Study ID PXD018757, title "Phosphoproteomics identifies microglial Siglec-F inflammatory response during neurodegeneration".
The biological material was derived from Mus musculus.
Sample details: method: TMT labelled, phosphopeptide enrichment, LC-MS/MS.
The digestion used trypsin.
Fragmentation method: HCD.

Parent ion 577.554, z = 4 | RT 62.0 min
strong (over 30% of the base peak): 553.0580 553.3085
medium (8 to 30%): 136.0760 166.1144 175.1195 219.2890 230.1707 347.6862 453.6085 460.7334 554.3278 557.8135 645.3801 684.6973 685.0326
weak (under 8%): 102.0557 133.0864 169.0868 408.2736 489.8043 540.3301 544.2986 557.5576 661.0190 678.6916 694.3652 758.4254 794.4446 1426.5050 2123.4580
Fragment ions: y(1) 175.1195, y(2)²⁺ 166.1144, y(5) 694.3652, y(5)²⁺ 347.6862, y(7)²⁺ 460.7334, b(3)²⁺ 408.2736, b(4)²⁺ 489.8043, b(5)²⁺ 554.3278, b(7)-H3PO4²⁺ 645.3801, b(9)-H3PO4²⁺ 758.4254, p-H3PO4⁴⁺ 553.0580, immonium E 102.0557, immonium Y 136.0760, intact tag 230.1707, p-H3PO4⁴⁺+i 553.3085
Putative peptide: (+229.16)-VEK(+229.16)YEIS(+79.97)PEAYERR [0.99]
Formula: C94[13C]8H162N23[15N]2O33P
Precursor neutral mass: 2306.187 Da